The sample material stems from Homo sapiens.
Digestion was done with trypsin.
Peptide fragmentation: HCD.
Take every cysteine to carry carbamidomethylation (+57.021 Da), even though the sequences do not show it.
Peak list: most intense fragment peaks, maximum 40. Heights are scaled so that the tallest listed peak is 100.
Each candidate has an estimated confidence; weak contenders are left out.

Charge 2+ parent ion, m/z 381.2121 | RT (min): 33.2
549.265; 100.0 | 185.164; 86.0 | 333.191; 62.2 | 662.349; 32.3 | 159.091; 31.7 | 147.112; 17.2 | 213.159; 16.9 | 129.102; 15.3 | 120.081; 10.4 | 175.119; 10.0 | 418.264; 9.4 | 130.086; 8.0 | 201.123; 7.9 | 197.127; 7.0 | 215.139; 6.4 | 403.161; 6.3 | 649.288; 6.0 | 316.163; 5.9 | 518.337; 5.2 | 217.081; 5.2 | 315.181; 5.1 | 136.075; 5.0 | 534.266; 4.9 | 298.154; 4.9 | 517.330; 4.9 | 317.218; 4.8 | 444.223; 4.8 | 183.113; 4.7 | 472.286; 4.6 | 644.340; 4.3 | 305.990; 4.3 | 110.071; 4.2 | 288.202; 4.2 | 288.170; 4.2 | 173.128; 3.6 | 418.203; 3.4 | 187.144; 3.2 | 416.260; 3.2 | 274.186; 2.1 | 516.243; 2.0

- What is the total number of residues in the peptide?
  Residues: 6.

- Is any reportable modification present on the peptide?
  Modifications to report: none.

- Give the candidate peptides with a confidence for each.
  VLSEWK 0.95

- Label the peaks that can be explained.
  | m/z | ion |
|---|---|
| 129.102 | y1-H2O |
| 130.086 | y1-NH3 |
| 147.112 | y1 |
| 159.091 | imm W |
| 173.128 | int(LS-CO) |
| 183.113 | int(LS-H2O) |
| 185.164 | a2 |
| 201.123 | int(LS) |
| 213.159 | b2 |
| 217.081 | int(SE) |
| 315.181 | y2-H2O |
| 316.163 | y2-NH3 |
| 333.191 | y2 |
| 403.161 | int(SEW) |
| 444.223 | y3-H2O |
| 516.243 | int(LSEW) |
| 549.265 | y4 |
| 644.340 | y5-H2O |
| 662.349 | y5 |

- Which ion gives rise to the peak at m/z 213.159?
  m/z 213.159 is assigned as b2, that is, the first 2 residues (VL), charge 1+.

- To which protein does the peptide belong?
  Myosin-8 (MYH8, P13535), residues 1455 to 1460.

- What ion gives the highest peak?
  The identity of the m/z 549.265 peak is y4: the last 4 residues (SEWK), charge 1+.